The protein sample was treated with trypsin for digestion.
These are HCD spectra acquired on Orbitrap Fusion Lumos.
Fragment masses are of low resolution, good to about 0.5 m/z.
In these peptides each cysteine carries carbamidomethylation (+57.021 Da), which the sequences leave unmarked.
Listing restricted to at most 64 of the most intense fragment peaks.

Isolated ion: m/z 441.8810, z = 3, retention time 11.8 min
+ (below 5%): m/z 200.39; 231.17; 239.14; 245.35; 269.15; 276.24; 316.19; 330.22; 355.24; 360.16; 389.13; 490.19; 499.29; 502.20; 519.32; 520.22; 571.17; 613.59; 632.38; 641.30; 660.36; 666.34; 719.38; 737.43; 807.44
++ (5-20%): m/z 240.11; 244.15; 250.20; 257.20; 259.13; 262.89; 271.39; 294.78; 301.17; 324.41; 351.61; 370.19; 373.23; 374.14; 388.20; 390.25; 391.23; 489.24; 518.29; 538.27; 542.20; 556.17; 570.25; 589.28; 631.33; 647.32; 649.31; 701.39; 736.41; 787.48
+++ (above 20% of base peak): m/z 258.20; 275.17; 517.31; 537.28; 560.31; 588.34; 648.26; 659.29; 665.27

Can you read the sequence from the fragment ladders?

Neutral precursor mass: 1322.621 Da, from m/z 441.8810 at charge 3+.

The y series goes from the C-terminus, and its starting value is water plus a proton (19.018):
y2 275.17: +256.15 = tentatively K/Q + K/Q
y3 390.25: +115.08 = D
y4 537.28: +147.03 = F
y5 665.27: +127.99 = K/Q
y6 736.41: +71.14 = A
y7 807.44: +71.03 = A
From: last y ion; to: whole peptide (MH+); difference: 516.19 = an unassigned stretch

b ions in order from the N-terminus, measured from a proton (1.007):
b2 244.15: +243.14 = maybe D + K/Q, or E + N, or G + W, or R + S; order not shown
b3 301.17: +57.02 = G
b4 388.20: +87.03 = S
b5 517.31: +129.11 = E
b6 588.34: +71.03 = A
b7 659.29: +70.95 = A
b8 787.48: +128.19 = K/Q

Combined: (243.14 Da)GSEAA(K/Q)FD(256.15 Da). These steps give only the mass of each gap.

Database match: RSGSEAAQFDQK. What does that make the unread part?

243.14: RS, 243.133 by calculation
256.15: QK, 256.154 by calculation
Peptide mass: 1322.621 Da (calculated).

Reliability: 0.99
Peak identities: 275.17 = y2 +QK, 390.25 = y3 +D, 537.28 = y4 +F, 665.27 = y5 +Q, 736.41 = y6 +A, 807.44 = y7 +A, 244.15 = b2 +RS, 301.17 = b3 +G, 388.20 = b4 +S, 517.31 = b5 +E, 588.34 = b6 +A, 294.78 = b6++, 659.29 = b7 +A, 330.22 = b7++, 787.48 = b8 +Q, 257.20 = y2-H2O, 258.20 = y2-NH3, 373.23 = y3-NH3, 647.32 = y5-H2O, 648.26 = y5-NH3, 370.19 = b4-H2O, 499.29 = b5-H2O, 570.25 = b6-H2O, 641.30 = b7-H2O, 489.24 = a5, 389.13 = b4 isotope, 518.29 = b5 isotope, 538.27 = y4 isotope, 649.31 = y5-NH3 isotope, 660.36 = b7 isotope, 666.34 = y5 isotope, 737.43 = y6 isotope